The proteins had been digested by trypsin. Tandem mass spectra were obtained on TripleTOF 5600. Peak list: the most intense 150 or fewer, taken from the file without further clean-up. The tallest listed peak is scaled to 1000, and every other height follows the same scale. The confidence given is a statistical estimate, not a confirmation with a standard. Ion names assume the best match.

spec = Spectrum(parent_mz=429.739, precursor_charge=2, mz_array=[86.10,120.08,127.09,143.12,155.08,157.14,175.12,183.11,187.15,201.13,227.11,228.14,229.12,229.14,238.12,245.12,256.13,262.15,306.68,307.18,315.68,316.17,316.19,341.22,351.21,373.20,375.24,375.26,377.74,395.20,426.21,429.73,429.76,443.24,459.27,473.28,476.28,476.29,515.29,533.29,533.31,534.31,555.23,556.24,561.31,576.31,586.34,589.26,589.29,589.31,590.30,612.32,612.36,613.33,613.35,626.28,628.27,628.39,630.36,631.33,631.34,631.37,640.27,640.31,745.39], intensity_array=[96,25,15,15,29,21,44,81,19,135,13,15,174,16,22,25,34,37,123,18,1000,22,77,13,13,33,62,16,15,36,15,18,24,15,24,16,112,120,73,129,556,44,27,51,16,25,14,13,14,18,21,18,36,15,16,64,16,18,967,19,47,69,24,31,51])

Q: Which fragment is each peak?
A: 175.12 = y1 +R, 262.15 = y2 +S, 375.24 = y3 +I, 476.28 = y4 +T, 533.31 = y5 +G, 630.36 = y6 +P, 315.68 = y6^2, 745.39 = y7 +D, 373.20 = y7^2, 229.12 = b2 +LD, 245.12 = y2-NH3, 459.27 = y4-NH3, 515.29 = y5-H2O, 306.68 = y6-H2O^2, 201.13 = a2, 238.12 = PGT-H2O internal, 256.13 = PGT internal, 86.10 = Imm-L/I, 307.18 = y6-H2O^2 isotope, 316.19 = y6^2 isotope, 534.31 = y5 isotope, 631.37 = y6 isotope

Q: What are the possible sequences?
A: LDPGTISR 0.99

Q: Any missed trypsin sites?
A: No missed cleavages.

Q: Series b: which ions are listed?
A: b2.

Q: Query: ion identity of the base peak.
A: That peak, m/z 315.68, is y6^2: the last 6 residues (PGTISR), charge 2+.